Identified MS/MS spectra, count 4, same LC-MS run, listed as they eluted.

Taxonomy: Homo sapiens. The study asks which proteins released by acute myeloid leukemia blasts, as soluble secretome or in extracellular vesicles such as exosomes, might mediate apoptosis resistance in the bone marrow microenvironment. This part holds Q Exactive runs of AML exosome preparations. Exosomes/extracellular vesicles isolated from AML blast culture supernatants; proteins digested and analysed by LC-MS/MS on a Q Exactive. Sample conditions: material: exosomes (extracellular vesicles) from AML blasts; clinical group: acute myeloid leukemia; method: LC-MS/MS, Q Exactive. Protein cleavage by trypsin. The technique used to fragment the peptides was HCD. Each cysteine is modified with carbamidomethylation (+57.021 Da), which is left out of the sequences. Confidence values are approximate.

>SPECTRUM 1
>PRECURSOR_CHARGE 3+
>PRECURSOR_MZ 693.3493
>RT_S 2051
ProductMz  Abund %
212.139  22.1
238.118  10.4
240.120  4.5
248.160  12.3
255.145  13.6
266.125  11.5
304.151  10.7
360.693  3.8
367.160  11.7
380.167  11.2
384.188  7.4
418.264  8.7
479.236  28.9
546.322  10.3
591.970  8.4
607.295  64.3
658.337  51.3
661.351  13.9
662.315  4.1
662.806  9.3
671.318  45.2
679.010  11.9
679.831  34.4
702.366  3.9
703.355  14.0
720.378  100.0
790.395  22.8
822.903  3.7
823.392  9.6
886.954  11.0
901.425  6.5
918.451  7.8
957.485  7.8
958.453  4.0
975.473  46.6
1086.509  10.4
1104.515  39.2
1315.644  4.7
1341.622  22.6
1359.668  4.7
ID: HQNVQLPR(cit)EGQEDQGLTK
Conf.: very strong
Calculated monoisotopic mass: 2077.0188 Da
Error: +3.5 ppm
Taxon: Homo sapiens
Assignments: 248.160 y2 | 418.264 y4 | 546.322 y5 | 661.351 y6 | 790.395 y7 | 918.451 y8 | 975.473 y9 | 1104.515 y10 | 679.831 y12^2 | 266.125 b2 | 380.167 b3 | 479.236 b4 | 240.120 b4^2 | 607.295 b5 | 304.151 b5^2 | 720.378 b6 | 360.693 b6^2 | 901.425 y8-NH3 | 958.453 y9-NH3 | 1086.509 y10-H2O | 1341.622 y12-NH3 | 671.318 y12-NH3^2 | 702.366 b6-H2O | 703.355 b6-NH3 | 957.485 b8-NH3 | 255.145 internal PR(cit) | 384.188 internal PR(cit)E

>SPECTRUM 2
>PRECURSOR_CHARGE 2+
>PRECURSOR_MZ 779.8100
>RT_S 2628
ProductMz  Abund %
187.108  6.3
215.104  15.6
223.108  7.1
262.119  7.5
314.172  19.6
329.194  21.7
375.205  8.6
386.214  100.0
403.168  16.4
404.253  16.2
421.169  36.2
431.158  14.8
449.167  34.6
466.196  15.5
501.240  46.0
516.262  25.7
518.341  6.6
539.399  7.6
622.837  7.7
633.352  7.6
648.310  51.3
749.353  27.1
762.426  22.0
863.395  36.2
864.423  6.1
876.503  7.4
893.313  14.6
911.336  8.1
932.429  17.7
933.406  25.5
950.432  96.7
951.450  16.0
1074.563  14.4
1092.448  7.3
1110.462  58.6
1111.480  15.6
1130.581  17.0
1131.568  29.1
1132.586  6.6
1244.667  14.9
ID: (pyro)-QSSYCSNTFDGPGR
Conf.: very strong
Calculated monoisotopic mass: 1557.6154 Da
Error: -6.4 ppm
Taxon: Homo sapiens
Assignments: 329.194 y3 | 386.214 y4 | 501.240 y5 | 648.310 y6 | 749.353 y7 | 863.395 y8 | 950.432 y9 | 1110.462 y10 | 449.167 b4 | 932.429 y9-H2O | 933.406 y9-NH3 | 1092.448 y10-H2O | 431.158 b4-H2O | 893.313 b8-H2O | 421.169 a4

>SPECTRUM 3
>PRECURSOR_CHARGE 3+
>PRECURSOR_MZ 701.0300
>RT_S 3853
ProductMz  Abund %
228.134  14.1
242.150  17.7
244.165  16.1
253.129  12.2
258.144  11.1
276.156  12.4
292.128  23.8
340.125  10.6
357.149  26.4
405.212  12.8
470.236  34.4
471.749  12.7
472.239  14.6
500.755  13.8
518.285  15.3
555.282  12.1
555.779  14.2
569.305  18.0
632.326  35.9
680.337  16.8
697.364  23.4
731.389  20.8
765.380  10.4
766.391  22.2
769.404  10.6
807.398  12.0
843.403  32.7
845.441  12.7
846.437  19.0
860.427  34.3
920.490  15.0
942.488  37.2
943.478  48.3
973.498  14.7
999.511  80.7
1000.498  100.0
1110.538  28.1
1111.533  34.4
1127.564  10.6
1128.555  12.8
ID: NNQLVAGYLQGPNVNLEEK via the M+1 peak
Conf.: strong
Calculated monoisotopic mass: 2099.0647 Da
Taxon: Homo sapiens
Assignments: 276.156 y2 | 518.285 y4 | 632.326 y5 | 731.389 y6 | 845.441 y7 | 942.488 y8 | 471.749 y8^2 | 999.511 y9 | 1127.564 y10 | 766.391 y14^2 | 357.149 b3 | 470.236 b4 | 569.305 b5 | 697.364 b7 | 860.427 b8 | 258.144 y2-H2O | 1110.538 y10-NH3 | 555.282 y10-H2O^2 | 555.779 y10-NH3^2 | 340.125 b3-NH3 | 680.337 b7-NH3 | 843.403 b8-NH3 | 228.134 internal NL | 242.150 internal QL | 292.128 internal AGY | 405.212 internal YLQ | 846.437 y7 isotope | 1111.533 y10-NH3 isotope

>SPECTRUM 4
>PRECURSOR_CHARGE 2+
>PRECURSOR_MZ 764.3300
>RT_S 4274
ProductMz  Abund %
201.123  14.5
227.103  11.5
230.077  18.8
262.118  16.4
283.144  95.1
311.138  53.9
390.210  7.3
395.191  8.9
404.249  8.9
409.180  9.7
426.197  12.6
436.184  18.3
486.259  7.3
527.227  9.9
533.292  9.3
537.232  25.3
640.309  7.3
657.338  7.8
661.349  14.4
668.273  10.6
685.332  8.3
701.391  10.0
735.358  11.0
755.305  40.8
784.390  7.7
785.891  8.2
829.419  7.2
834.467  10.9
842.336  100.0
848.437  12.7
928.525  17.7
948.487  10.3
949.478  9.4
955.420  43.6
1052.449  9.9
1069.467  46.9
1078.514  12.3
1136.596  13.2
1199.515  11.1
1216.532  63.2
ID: YFFNLSSMTCEK via the M+1 peak
Conf.: strong
Calculated monoisotopic mass: 1525.6581 Da
Taxon: Homo sapiens
Assignments: 436.184 y3 | 537.232 y4 | 668.273 y5 | 755.305 y6 | 842.336 y7 | 955.420 y8 | 1069.467 y9 | 1216.532 y10 | 311.138 b2 | 685.332 b5 | 1199.515 y10-NH3 | 283.144 a2 | 657.338 a5 | 201.123 internal LS | 262.118 internal FN